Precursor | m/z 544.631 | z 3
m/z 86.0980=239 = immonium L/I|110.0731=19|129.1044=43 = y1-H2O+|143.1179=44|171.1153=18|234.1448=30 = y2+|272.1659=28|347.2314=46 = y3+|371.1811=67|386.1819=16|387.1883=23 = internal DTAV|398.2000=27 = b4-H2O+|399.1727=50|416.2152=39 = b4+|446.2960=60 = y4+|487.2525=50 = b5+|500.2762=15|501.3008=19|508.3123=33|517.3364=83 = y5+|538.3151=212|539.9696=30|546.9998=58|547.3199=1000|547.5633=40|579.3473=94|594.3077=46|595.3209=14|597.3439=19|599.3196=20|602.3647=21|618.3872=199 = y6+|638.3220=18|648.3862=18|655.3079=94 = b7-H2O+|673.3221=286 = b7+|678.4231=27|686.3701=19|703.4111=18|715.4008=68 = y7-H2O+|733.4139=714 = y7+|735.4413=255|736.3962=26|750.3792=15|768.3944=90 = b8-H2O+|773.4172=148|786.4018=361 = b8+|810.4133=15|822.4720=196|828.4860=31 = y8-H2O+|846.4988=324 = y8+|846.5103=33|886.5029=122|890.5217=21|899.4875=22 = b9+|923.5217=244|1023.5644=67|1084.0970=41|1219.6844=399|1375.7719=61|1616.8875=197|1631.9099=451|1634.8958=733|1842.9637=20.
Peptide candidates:
* TSVQAGEIIDTAVLSK [almost certain]
Formula: C70H122N18O26; Explained intensity: 36%; Bonds covered: 10 of 15; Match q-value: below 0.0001; Measured neutral mass: 1630.871 Da
Probable co-eluting peptide: QMGVPVHINIEEIR [z=3] - 773.42 is y6+ | 886.50 is y7+ | 1023.56 is y8+ | 1219.68 is y10+ | 1375.77 is y12+

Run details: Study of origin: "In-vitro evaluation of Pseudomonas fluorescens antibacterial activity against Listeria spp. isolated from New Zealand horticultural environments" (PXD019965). Biological source: Pseudomonas fluorescens. Recorded for this sample: material: cells; medium: BHI broth; time: 24 h growth; extract: whole-cell lysate, tryptic digest. Proteolysis: trypsin. Acquisition was done on TripleTOF 6600.